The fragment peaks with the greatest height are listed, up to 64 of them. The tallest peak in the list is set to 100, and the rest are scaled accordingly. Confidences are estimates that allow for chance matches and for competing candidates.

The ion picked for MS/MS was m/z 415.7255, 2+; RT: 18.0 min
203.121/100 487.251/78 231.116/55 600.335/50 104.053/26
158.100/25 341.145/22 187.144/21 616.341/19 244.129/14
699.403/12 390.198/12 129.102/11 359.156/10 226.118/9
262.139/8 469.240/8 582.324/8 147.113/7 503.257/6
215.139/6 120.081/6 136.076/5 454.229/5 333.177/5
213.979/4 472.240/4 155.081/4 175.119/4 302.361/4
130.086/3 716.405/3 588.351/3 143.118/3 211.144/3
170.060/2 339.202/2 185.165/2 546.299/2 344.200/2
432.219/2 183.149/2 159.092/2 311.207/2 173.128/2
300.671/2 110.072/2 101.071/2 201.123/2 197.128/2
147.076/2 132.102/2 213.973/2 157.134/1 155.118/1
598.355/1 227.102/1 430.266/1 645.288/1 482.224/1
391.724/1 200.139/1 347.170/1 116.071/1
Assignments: 203.121 a2 | 487.251 y5 | 231.116 b2 | 600.335 y6 | 104.053 imm. M | 341.145 int. PGAD | 244.129 y5^2+ | 699.403 y7 | 390.198 y4 | 129.102 y1-18 | 226.118 int. PGA | 262.139 y2 | 469.240 y5-18 | 582.324 y6-18 | 147.113 y1 | 333.177 y3 | 155.081 int. PG | 130.086 y1-17 | 211.144 int. LP | 339.202 int. LPGA | 344.200 b3 | 183.149 int. LP-28 | 300.671 y6^2+
Best candidate: MVLPGADK (confidence 0.99)
PTMs: none
Elemental formula: C36H63N9O11S
Monoisotopic mass: 829.4368 Da
Precursor error: -0.4 ppm
Explained intensity: 73%
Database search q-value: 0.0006
Neutral mass: 829.436 Da

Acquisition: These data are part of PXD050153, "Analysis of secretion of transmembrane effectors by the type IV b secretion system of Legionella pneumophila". Biological source: Legionella pneumophila. Enzyme: trypsin. Spectra from Q Exactive, fragmentation method HCD.